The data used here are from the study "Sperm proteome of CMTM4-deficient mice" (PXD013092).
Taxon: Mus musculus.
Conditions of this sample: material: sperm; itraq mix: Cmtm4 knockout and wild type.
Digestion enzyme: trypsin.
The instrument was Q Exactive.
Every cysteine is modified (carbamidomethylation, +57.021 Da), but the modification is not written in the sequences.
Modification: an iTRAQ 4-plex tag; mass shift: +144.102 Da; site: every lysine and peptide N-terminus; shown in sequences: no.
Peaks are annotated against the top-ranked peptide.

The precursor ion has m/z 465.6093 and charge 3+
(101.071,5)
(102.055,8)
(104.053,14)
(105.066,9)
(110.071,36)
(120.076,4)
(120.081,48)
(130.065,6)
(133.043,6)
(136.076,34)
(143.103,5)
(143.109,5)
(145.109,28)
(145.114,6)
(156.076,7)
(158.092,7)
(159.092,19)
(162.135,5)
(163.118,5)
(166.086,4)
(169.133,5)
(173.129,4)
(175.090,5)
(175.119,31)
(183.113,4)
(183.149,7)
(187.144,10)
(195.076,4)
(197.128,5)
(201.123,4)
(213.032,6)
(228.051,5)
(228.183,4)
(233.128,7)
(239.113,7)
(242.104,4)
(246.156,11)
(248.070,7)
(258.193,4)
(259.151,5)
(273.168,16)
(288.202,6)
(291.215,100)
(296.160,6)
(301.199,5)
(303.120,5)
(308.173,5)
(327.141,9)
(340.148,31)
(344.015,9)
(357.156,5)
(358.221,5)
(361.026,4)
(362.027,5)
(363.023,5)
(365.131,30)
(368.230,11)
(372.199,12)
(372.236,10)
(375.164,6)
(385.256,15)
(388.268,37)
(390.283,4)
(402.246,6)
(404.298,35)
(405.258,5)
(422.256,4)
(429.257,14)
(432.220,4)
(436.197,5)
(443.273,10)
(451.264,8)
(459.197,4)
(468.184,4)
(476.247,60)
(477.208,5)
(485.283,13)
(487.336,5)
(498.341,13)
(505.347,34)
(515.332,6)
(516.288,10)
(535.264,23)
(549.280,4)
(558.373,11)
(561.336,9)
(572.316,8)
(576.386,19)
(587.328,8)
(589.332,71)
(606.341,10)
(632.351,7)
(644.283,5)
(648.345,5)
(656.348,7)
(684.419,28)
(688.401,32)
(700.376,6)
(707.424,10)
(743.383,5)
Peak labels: 291.215: y1, 589.332: b4, 476.247: b3, 404.298: y2, 505.347: y3, 688.401: b5, 145.109: cleaved tag, 576.386: y4, 104.053: Imm-M, 246.156: b1, 558.373: y4-H2O, 707.424: y5, 561.336: a4, 102.055: Imm-E, 487.336: y3-H2O
Rank 1: TTELVMATLK
Assignment confidence: 99%
Modifications: only the fixed ones
Bond coverage: 8 of 9
Residues whose order the peaks leave open: T2-E3